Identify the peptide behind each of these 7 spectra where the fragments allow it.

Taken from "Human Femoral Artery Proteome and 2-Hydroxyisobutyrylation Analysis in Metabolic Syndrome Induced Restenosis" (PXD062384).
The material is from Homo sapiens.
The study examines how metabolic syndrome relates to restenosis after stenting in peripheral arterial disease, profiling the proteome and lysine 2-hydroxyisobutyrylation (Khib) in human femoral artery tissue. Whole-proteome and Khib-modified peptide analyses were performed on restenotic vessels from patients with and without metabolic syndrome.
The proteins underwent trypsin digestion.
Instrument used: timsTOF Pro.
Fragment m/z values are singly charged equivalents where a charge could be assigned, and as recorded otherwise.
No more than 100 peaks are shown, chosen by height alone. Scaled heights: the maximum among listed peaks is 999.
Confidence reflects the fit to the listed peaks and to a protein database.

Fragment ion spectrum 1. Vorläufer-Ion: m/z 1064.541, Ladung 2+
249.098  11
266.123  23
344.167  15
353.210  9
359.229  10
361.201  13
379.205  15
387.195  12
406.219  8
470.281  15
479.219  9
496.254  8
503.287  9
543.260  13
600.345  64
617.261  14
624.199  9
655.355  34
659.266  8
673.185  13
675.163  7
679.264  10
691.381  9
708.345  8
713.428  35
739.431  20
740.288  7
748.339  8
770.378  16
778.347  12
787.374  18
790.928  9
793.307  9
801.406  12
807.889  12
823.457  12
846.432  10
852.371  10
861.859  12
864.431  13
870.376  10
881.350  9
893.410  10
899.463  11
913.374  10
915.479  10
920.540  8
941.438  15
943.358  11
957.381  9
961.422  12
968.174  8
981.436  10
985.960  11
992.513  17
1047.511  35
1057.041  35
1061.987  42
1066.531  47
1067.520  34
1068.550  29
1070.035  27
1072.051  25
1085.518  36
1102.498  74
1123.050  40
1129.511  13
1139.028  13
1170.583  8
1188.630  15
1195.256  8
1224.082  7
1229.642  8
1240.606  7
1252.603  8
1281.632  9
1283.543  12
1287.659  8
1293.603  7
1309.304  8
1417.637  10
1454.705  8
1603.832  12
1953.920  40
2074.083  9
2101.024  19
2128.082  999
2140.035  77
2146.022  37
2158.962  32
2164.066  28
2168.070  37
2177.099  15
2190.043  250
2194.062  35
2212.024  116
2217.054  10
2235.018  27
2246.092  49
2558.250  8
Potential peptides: {"HQLYIDETVNSN(+0.98)IPTNLR": "doubtful, 30%", "HQLYIDETVNSNIPTNLR at M+1": "doubtful, 30%", "HQLYIDETVN(+0.98)SNIPTNLR": "doubtful, 20%", "another sequence or form": "doubtful, 20%"}
Peaks accounted for for the first candidate: 503.287 [y4]; 600.345 [y5]; 713.428 [y6]; 915.479 [y8]; 1229.642 [y11]; 266.123 [b2]; 379.205 [b3]; 655.355 [b5]; 770.378 [b6]; 1953.920 [b17]; 249.098 [b2-NH3]; 361.201 [b3-H2O]

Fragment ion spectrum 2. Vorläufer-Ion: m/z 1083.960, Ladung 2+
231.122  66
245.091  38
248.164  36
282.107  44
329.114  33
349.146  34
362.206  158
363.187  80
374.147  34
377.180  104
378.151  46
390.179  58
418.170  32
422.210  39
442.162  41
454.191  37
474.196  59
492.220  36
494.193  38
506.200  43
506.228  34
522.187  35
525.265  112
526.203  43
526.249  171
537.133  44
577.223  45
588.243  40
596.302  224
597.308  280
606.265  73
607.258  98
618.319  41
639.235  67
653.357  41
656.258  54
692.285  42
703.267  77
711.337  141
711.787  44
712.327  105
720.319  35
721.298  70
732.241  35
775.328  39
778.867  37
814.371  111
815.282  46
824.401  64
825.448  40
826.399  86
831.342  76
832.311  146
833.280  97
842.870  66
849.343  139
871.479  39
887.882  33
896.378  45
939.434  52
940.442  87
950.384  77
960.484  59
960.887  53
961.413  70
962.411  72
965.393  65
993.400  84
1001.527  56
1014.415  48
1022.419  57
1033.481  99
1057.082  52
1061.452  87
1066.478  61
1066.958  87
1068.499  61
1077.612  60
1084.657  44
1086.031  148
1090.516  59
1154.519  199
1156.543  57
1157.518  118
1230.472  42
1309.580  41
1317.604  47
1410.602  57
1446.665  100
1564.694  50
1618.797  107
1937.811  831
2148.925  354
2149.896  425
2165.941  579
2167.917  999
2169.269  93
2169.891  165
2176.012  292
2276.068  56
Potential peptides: {"TQFNN(+0.98)N(+0.98)EYSQDLDAYNTK": "tentative, 45%", "TQFN(+0.98)NN(+0.98)EYSQDLDAYNTK": "tentative, 45%"}
Source protein: Apolipoprotein B-100 (APOB, P04114) | Species: Homo sapiens
Peaks accounted for for the first candidate: 248.164 [y2]; 362.206 [y3]; 525.265 [y4]; 596.302 [y5]; 711.337 [y6]; 824.401 [y7]; 939.434 [y8]; 1154.519 [y10]; 1317.604 [y11]; 1446.665 [y12]; 1937.811 [y16]; 377.180 [b3]; 960.887 [y16-NH3(2+)]; 474.196 [b4-NH3]; 588.243 [b5-H2O]; 703.267 [b6-H2O]; 832.311 [b7-H2O]; 833.280 [b7-NH3]; 390.179 [int QFN]

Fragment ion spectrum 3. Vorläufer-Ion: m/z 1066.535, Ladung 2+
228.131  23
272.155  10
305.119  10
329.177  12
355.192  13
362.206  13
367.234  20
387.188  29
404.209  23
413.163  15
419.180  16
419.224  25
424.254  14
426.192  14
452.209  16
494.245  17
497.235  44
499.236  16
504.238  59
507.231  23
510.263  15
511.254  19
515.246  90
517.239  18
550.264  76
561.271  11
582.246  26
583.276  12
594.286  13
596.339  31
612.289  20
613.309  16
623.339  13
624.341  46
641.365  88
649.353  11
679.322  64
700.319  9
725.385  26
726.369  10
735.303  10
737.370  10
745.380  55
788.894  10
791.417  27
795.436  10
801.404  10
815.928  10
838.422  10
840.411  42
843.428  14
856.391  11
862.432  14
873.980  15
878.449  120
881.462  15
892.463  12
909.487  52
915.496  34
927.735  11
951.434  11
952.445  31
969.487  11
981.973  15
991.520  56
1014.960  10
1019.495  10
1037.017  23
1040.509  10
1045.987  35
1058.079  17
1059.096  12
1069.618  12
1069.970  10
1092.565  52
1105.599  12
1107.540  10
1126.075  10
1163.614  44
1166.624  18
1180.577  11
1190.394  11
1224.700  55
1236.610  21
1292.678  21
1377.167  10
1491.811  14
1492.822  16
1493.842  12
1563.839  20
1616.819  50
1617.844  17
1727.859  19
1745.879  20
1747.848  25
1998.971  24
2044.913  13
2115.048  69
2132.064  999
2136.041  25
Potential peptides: {"LGTDQPLDQATISLQMGTNK at M+1": "tentative, 50%", "LGTDQPLDQ(+0.98)ATISLQMGTNK": "tentative, 40%"}
Source protein: Calponin-1 (CNN1, P51911) | Species: Homo sapiens
Peaks accounted for for the first candidate: 362.206 [y3]; 419.224 [y4]; 550.264 [y5]; 791.417 [y7]; 878.449 [y8]; 991.520 [y9]; 1092.565 [y10]; 1163.614 [y11]; 1616.819 [y15]; 387.188 [b4]; 515.246 [b5]; 612.289 [b6]; 725.385 [b7]; 840.411 [b8]; 1727.859 [y16-NH3]; 497.235 [b5-H2O]; 594.286 [b6-H2O]; 951.434 [b9-NH3]; 1236.610 [b12-NH3]; 952.445 [b9-NH3+i]

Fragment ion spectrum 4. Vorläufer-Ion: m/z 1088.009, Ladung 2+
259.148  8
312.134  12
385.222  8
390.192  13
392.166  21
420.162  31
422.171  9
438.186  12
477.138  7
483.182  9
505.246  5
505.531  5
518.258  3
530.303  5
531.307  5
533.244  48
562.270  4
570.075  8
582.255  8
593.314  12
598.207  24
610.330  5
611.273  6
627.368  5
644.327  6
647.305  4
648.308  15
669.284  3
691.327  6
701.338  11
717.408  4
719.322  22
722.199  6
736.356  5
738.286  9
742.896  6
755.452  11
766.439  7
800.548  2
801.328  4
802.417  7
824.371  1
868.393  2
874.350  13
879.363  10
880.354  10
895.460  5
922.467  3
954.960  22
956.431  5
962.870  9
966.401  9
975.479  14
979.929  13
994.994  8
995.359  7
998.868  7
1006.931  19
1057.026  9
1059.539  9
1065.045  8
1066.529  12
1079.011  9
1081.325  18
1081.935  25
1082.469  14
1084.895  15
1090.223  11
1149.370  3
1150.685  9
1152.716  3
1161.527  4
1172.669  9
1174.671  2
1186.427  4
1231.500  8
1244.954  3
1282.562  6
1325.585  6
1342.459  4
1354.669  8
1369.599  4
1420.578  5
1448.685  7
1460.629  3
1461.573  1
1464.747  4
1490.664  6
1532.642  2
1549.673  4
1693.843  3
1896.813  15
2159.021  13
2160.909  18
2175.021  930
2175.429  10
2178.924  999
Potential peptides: {"HESEN(+0.98)LYSIAC(+57.02)DKPQQVR": "tentative, 55%", "another sequence or form": "tentative, 45%"}
Peaks accounted for: 530.303 [y4]; 627.368 [y5]; 755.452 [y6]; 1464.747 [y12]; 954.960 [y16(2+)]; 483.182 [b4]; 598.207 [b5]; 874.350 [b7]; 1420.578 [b12]; 385.222 [y3-NH3]; 610.330 [y5-NH3]; 1079.011 [prec-H2O(2+)]; 2175.021 [prec]

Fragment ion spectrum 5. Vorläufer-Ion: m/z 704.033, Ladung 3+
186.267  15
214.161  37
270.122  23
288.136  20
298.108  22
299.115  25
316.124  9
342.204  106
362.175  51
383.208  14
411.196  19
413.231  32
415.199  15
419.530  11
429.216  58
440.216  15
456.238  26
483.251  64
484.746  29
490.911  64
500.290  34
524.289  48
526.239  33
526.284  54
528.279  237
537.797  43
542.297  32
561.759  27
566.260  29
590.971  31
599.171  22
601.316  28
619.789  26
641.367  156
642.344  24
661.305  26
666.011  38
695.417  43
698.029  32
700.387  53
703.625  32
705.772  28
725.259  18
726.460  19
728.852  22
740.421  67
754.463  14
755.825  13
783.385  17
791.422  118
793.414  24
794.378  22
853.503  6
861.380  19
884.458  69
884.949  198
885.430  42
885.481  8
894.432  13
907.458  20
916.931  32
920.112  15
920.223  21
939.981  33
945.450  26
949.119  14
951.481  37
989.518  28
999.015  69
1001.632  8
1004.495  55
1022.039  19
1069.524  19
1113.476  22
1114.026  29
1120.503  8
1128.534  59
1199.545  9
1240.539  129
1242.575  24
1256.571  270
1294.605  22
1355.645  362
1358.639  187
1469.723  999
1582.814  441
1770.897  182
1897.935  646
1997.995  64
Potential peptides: {"LVEWIIVQC(+57.02)GPDVGRPDR at M+1": "leaning, 70%", "LVEWIIVQ(+0.98)C(+57.02)GPDVGRPDR": "doubtful, 15%"}
Source protein: Transgelin (TAGLN, Q01995) | Species: Homo sapiens
Peaks accounted for for the first candidate: 456.238 [y8(2+)]; 484.746 [y9(2+)]; 1128.534 [y10]; 1256.571 [y11]; 1355.645 [y12]; 791.422 [y14(2+)]; 884.458 [y15(2+)]; 666.011 [y17(3+)]; 342.204 [b3]; 528.279 [b4]; 641.367 [b5]; 754.463 [b6]; 853.503 [b7]; 526.284 [y4-NH3]; 894.432 [y8-NH3]; 951.481 [y9-NH3]; 619.789 [y11-H2O(2+)]; 939.981 [y16-H2O(2+)]; 989.518 [y17-H2O(2+)]; 500.290 [a4]; 726.460 [a6]; 698.029 [prec-NH3(3+)]; 415.199 [int VEW]; 429.216 [int EWI]; 542.297 [int EWII]

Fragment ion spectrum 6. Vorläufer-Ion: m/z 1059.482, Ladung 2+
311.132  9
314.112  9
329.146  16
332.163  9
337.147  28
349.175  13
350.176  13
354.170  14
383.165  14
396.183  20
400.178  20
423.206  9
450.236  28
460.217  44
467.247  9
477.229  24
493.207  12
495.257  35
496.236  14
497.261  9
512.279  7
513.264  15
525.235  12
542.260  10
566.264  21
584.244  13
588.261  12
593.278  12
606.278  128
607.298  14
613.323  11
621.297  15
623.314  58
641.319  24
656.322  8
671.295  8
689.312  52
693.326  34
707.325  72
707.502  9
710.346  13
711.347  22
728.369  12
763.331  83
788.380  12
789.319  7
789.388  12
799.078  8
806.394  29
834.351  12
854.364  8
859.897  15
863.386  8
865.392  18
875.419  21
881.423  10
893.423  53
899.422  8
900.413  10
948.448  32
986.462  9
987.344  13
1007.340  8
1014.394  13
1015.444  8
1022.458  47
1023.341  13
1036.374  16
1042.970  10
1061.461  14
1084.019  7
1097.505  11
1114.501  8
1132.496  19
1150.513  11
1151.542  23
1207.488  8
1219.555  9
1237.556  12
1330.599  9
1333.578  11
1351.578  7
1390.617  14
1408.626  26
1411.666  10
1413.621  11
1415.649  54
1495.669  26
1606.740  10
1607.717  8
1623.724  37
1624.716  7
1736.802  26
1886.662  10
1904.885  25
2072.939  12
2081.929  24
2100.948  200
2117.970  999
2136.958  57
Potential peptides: unknown

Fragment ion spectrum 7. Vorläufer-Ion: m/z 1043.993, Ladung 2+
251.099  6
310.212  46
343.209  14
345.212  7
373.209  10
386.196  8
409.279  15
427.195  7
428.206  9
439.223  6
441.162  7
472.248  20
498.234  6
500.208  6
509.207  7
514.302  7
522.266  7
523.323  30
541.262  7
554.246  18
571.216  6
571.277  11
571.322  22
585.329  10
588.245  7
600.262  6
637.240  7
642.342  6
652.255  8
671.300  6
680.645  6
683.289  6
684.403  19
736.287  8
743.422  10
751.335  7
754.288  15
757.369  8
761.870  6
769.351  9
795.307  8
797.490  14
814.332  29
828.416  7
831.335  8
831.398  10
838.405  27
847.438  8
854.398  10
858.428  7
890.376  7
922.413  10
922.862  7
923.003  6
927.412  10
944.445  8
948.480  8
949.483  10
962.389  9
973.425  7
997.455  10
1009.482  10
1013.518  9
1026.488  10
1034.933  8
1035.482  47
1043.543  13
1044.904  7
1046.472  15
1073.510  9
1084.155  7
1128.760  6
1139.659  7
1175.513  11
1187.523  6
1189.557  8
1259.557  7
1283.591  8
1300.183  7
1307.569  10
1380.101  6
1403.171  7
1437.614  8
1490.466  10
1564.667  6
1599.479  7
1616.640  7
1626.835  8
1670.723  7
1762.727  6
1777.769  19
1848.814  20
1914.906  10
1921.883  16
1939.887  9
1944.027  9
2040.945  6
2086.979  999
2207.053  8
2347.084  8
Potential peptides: {"(+26.02)-VLAVNQENEHLMEDYEK": "tentative, 40%", "another sequence or form": "tentative, 60%"}
Peaks accounted for: 439.223 [y3]; 554.246 [y4]; 683.289 [y5]; 814.332 [y6]; 927.412 [y7]; 1307.569 [y10]; 1564.667 [y12]; 1777.769 [y14]; 1848.814 [y15]; 310.212 [b3]; 409.279 [b4]; 523.323 [b5]; 1046.472 [y8-H2O]; 1175.513 [y9-H2O]; 588.245 [y9-H2O(2+)]; 831.335 [y13-NH3(2+)]; 1035.482 [prec-NH3(2+)]; 2086.979 [prec]